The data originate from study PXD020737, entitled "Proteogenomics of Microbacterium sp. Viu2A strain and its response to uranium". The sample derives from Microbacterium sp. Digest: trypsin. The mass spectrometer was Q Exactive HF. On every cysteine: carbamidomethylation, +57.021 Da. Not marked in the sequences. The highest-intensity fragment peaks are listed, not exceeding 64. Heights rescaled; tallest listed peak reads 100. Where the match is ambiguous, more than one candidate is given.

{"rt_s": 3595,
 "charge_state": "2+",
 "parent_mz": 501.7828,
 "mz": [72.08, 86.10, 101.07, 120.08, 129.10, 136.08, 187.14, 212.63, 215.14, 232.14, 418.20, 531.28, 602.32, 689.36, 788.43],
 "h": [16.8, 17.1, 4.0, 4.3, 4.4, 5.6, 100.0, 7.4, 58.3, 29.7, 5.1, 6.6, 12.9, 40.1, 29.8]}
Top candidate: TLVSALADGR, confident
PTMs: none | Formula: C42H75N13O15 | Calculated monoisotopic mass: 1001.5506 Da | Mass error: +0.5 ppm | Cleavages seen: 6 of 9 | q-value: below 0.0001 | Order not fixed by the main ion series: T1-L2, A7-D8, G9-R10
Interpreted peaks:
232.14 → y(2)+
418.20 → y(4)+
531.28 → y(5)+
602.32 → y(6)+
689.36 → y(7)+
788.43 → y(8)+
215.14 → b(2)+
187.14 → a(2)+
72.08 → immonium V
86.10 → immonium L/I